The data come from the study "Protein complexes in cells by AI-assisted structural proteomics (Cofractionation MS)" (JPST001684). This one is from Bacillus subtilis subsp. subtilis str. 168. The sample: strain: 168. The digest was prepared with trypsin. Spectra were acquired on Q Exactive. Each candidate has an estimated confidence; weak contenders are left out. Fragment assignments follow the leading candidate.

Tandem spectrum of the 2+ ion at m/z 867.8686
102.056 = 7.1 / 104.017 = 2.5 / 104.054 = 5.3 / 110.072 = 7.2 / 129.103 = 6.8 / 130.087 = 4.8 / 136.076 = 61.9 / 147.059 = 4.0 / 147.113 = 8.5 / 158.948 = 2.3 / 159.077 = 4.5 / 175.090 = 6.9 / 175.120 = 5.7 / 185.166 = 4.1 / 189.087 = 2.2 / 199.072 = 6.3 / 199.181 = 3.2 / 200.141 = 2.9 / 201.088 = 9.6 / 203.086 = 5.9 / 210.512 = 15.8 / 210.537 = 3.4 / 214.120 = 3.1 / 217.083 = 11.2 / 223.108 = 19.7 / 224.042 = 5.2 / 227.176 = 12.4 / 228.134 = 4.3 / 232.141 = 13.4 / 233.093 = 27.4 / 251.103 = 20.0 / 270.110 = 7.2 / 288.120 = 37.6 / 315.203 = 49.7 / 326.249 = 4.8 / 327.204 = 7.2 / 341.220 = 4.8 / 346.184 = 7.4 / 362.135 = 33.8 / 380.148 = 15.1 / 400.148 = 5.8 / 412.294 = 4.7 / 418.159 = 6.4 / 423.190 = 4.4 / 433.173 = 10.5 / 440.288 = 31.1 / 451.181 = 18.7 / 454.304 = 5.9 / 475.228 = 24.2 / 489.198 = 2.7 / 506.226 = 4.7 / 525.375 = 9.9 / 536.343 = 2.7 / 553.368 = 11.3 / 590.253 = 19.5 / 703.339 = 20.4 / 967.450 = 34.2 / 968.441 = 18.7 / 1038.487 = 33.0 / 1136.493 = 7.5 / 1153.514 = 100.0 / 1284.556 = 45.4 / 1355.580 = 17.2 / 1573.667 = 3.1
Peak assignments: imm. E = 102.056, imm. M = 104.054, imm. Y = 136.076, internal AM-CO = 175.090, y1 = 175.120, internal SE-CO = 189.087, internal SE-H2O = 199.072, internal EA = 201.088, internal AM = 203.086, internal SE = 217.083, a2 = 223.108, y2 = 232.141, b2-H2O = 233.093, b2 = 251.103, internal SEA-H2O = 270.110, internal SEA = 288.120, y3 = 346.184, b3-H2O = 362.135, b3 = 380.148, a4 = 423.190, b4-H2O = 433.173, b4 = 451.181, y4 = 475.228, y5 = 590.253, y6 = 703.339, y8 = 967.450, y9 = 1038.487, y10-NH3 = 1136.493, y10 = 1153.514, y11 = 1284.556, y12 = 1355.580
Shortlist:
#1 YSEAMN(deam)ATYLDENGR, probability 99%
Theoretical neutral mass: 1733.7203 Da; Mass error: +1.4 ppm; Matched intensity: 70%; Backbone bonds with an ion: 12 of 14; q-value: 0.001; Protein's organism: Bacillus subtilis; Residues the ladder does not order: Y1-S2, T8-Y9